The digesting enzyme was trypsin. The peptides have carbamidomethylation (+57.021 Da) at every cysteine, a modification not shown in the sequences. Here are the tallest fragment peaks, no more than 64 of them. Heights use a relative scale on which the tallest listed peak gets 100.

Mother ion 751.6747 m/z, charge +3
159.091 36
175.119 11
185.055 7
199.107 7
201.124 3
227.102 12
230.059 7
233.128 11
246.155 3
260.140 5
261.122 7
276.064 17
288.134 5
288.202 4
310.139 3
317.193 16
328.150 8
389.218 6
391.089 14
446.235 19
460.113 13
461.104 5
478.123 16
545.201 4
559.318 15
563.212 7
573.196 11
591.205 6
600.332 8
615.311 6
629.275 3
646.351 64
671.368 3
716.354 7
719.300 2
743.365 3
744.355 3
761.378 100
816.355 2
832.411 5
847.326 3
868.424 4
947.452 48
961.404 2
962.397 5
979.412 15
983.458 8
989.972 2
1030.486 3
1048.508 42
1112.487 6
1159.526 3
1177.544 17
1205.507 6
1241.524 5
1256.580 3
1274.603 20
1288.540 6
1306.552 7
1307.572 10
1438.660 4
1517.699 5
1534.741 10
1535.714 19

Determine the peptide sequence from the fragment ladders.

Taking the precursor at m/z 751.6747 with its charge of 3+, we get a neutral mass of 2252.002 Da.

y series | from C-terminus | start H2O + H+ (19.018):
y1 175.119: +156.101 = R
y2 246.155: +71.036 = A
y3 317.193: +71.038 = A
y4 446.235: +129.042 = E
y5 559.318: +113.083 = L/I
y6 646.351: +87.033 = S
y7 761.378: +115.027 = D
y8 947.452: +186.074 = W
y9 1048.508: +101.056 = T
y10 1177.544: +129.036 = E
y11 1274.603: +97.059 = P
Step from the final y ion to the whole peptide (MH+): 978.41 = unidentified residues

We read the b series from the N-terminus, starting from a proton (1.007):
b2 276.064: +275.057 = a gap that could be C(+57.02) + D
b3 391.089: +115.025 = D
b4 478.123: +87.034 = S
b5 591.205: +113.082 = L/I
b6 719.300: +128.095 = K
b7 816.355: +97.055 = P
b8 979.412: +163.057 = Y
b10 1205.507: +226.095 = a gap that could be E + P
b11 1306.552: +101.045 = T

Together the steps give [gap 275.057]DSLKPYPETWDSLEAAR, with each open stretch written as its mass. L = Leu or Ile.

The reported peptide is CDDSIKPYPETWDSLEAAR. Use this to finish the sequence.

275.057 = C[+57.0215]D (calculated 275.058)
Whole peptide: calculated 2252.006 Da, measured 2252.002.

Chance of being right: 99%
Explained peaks: y1 (175.119), y2 (246.155), y3 (317.193), y4 (446.235), y5 (559.318), y6 (646.351), y7 (761.378), y8 (947.452), y9 (1048.508), y10 (1177.544), y11 (1274.603), b2 (276.064), b3 (391.089), b4 (478.123), b5 (591.205), b6 (719.300), b7 (816.355), b8 (979.412), b10 (1205.507), b11 (1306.552), y7-H2O (743.365), y7-NH3 (744.355), y9-H2O (1030.486), y10-H2O (1159.526), y11-H2O (1256.580), y13-NH3 (1517.699), b4-H2O (460.113), b5-H2O (573.196), b8-H2O (961.404), b8-NH3 (962.397), b11-H2O (1288.540), a5 (563.212), int(PE-CO) (199.107), int(SI) (201.124), int(PE) (227.102), int(PY-CO) (233.128), int(TW-CO) (260.140), int(PY) (261.122), int(TW) (288.134), int(PET-H2O) (310.139), int(PET) (328.150), int(KPY) (389.218), immonium W (159.091)